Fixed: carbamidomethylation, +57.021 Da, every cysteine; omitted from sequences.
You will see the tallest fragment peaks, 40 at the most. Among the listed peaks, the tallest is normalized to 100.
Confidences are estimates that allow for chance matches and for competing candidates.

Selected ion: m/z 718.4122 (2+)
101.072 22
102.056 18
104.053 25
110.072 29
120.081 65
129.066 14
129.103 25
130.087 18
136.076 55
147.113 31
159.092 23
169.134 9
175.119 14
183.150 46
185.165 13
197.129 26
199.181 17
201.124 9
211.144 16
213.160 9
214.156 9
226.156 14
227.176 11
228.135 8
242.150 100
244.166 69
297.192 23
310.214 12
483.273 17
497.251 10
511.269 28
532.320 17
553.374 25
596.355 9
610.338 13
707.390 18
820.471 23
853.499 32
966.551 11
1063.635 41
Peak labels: 147.113 is y1, 244.166 is y2, 553.374 is y5, 853.499 is y8, 1063.635 is y10, 532.320 is y10++, 129.066 is b2, 242.150 is b3, 129.103 is y1-H2O, 130.087 is y1-NH3, 226.156 is y2-H2O, 101.072 is a2, 214.156 is a3, 169.134 is int PV-CO, 183.150 is int PI-CO, 185.165 is int VI-CO, 197.129 is int PV, 211.144 is int PI, 213.160 is int VI, 228.135 is int IGG, 310.214 is int PVI, 511.269 is int PIGGW, 104.053 is Imm-M, 159.092 is Imm-W
Top hit: AGLMPIGGWPVIPK
Confidence in the match: 99%
Alternative assignments: none close
Monoisotopic mass: 1434.8057 Da; Bond coverage: 7 of 13; Observed mass: 1434.810 Da

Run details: Digestion of the proteins employed trypsin. Fragmentation used: HCD.